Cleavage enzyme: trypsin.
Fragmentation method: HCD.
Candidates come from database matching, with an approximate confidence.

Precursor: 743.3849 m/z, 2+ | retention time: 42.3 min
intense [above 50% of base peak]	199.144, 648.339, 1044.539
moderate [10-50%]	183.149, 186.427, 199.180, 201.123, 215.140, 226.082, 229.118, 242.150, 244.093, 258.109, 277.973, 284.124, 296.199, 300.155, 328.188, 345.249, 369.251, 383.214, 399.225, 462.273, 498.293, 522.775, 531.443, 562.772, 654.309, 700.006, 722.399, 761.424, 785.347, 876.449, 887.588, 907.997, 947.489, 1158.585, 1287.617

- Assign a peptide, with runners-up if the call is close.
  VVENPADIGEAMLK
Match probability: 99%
Other possibilities: none

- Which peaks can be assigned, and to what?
  y4 at 462.27; y6 at 648.34; y7 at 761.42; y8 at 876.45; y9 at 947.49; y10 at 1044.54; y10^2+ at 522.78; y11 at 1158.59; y12 at 1287.62; b2 at 199.14; b3 at 328.19; VE-CO internal at 201.12; EN-H2O internal at 226.08; VE internal at 229.12; EN internal at 244.09; GEA internal at 258.11; PAD internal at 284.12; ADI internal at 300.16

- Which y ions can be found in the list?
  y4, y6, y7, y8, y9, y10, y11 and y12.

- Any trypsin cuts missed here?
  The peptide contains none.

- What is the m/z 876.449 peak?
  The signal at m/z 876.449 is annotated y8: the last 8 residues (DIGEAMLK), charge 1+.